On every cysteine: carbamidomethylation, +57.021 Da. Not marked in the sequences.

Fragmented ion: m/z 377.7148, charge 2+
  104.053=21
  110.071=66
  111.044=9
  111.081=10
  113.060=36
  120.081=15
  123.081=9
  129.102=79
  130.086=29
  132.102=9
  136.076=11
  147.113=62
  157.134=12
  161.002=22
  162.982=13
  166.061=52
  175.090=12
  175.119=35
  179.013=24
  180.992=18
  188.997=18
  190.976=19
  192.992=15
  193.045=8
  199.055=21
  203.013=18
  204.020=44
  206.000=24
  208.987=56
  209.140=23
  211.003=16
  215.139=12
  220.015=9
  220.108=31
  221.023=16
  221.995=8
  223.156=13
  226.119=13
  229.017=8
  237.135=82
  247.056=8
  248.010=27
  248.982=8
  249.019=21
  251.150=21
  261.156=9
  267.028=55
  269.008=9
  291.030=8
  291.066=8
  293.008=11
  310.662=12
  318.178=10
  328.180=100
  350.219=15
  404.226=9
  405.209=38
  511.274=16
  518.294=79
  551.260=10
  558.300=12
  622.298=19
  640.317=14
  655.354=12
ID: VHLSGNK, probability 99%
PTMs: none | Elemental formula: C32H55N11O10 | Precursor mass error: +2.3 ppm
Ions assigned:
y6++	328.180
b2+	237.135
y1-H2O+	129.102
y5+	518.294
imm H	110.071
y1+	147.113
y4+	405.209
y1-NH3+	130.086
a2+	209.140
b3+	350.219
y6+	655.354
y3+	318.178
y2+	261.156

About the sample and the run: Digested with trypsin. Data were collected with HCD fragmentation on Orbitrap Exploris 480.